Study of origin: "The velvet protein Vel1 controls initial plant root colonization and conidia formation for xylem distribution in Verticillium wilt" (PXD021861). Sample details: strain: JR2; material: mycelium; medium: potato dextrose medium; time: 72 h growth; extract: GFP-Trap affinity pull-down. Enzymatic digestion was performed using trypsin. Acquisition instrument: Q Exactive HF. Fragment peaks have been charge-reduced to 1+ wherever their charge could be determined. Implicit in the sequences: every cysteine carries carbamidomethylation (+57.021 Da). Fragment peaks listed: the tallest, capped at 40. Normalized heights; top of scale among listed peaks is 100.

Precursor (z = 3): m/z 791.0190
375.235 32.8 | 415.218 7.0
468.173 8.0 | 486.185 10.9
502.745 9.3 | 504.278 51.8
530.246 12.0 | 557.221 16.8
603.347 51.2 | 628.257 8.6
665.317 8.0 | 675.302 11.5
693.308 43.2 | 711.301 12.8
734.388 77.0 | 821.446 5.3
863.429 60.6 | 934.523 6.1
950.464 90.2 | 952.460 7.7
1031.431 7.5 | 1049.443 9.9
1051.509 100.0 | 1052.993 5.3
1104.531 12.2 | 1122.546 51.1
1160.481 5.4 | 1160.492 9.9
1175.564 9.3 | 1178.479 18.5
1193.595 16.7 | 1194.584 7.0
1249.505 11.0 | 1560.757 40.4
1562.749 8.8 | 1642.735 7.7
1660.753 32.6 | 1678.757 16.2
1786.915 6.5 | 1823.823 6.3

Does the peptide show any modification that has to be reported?
No reportable modification.

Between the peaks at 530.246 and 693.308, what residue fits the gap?
It works out to 163.062, which fits tyrosine (Y) (residue mass 163.063).

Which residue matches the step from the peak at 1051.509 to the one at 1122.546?
Gap 71.037: alanine (A), residue mass 71.037.

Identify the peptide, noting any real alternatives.
LEATDYPDGSEAATSEMVESLR
Estimated probability: 90%

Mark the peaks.
375.235: y3
504.278: y4
603.347: y5
734.388: y6
863.429: y7
950.464: y8
1051.509: y9
1122.546: y10
1678.757: y16
415.218: b4
530.246: b5
693.308: b6
1049.443: b10
1178.479: b11
1104.531: y10-H2O
1175.564: y11-H2O
1660.753: y16-H2O
1823.823: y17-H2O
675.302: b6-H2O
1031.431: b10-H2O
1160.481: b11-H2O
665.317: a6
486.185: PDGSE internal
557.221: PDGSEA internal

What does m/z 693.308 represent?
The m/z 693.308 peak is b6, meaning the first 6 residues (LEATDY), charge 1+.

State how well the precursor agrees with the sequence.
The error is -7.6 ppm, given a calculated m/z of 791.0250.

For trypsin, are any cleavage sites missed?
None present.